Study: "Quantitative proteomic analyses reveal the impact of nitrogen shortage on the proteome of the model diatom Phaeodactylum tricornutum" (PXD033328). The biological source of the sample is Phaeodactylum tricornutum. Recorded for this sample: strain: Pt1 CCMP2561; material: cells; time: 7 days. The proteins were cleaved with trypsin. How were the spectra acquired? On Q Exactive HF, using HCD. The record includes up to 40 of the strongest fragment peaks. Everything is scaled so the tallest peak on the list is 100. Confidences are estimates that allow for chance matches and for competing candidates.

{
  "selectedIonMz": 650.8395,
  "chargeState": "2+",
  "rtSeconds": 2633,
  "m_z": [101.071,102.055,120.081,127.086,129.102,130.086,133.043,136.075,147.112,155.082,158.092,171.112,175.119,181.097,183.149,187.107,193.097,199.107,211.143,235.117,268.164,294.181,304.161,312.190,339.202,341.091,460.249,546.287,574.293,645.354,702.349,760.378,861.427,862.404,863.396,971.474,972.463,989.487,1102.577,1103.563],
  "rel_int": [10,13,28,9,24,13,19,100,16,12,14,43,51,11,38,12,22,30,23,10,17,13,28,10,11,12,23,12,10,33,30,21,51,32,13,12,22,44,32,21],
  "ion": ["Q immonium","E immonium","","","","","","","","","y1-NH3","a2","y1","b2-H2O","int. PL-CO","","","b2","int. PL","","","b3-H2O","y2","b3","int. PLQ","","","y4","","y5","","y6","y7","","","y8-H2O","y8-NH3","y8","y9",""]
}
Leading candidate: TPLQTDVLEER
Estimated probability: 0.99
Molecular formula: C55H93N15O21; Bonds covered: 8 of 10; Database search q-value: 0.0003; Source protein: Histone-binding protein RBBP4-like N-terminal domain-containing protein (PTTT1_LOCUS5726, A0A8J9X065); Protein positions: 25-35; Species: Phaeodactylum tricornutum; Measured neutral mass: 1299.664 Da; Residues the ladder does not order: T1-P2, L8-E9